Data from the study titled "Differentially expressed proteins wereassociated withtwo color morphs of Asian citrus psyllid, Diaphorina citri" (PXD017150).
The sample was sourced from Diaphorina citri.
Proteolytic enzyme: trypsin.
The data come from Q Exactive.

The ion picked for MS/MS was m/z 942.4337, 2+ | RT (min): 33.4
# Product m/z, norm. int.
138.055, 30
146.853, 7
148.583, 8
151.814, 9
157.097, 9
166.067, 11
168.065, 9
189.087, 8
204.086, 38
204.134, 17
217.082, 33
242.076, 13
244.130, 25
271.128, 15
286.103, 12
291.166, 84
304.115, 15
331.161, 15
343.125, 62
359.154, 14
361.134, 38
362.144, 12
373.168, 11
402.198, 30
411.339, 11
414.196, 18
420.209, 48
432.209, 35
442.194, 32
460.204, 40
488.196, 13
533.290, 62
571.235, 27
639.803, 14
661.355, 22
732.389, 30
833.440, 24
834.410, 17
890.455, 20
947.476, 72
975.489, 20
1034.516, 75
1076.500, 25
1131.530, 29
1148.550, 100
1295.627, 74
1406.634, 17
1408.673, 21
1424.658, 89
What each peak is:
204.134	y2 +GK
291.166	y3 +S
420.209	y4 +E
533.290	y5 +L
661.355	y6 +Q
732.389	y7 +A
833.440	y8 +T
890.455	y9 +G
947.476	y10 +G
1034.516	y11 +S
1148.550	y12 +N
1295.627	y13 +F
1424.658	y14 +E
834.410	y17^2 +SGV
217.082	b2 +TD
304.115	b3 +S
361.134	b4 +G
460.204	b5 +V
402.198	y4-H2O
1131.530	y12-NH3
639.803	y13-NH3^2
1406.634	y14-H2O
286.103	b3-H2O
343.125	b4-H2O
442.194	b5-H2O
571.235	b6-H2O
189.087	a2
432.209	a5
157.097	internal GV
244.130	internal SGV
359.154	internal DSGV
Candidate: TDSGVEFNSGGTAQLESGK
Certainty: confident, 99%
Modified residues: none
Chemical formula: C77H122N22O33
Bond coverage: 16 of 18
Order taken from the database: T1-D2, G18-K19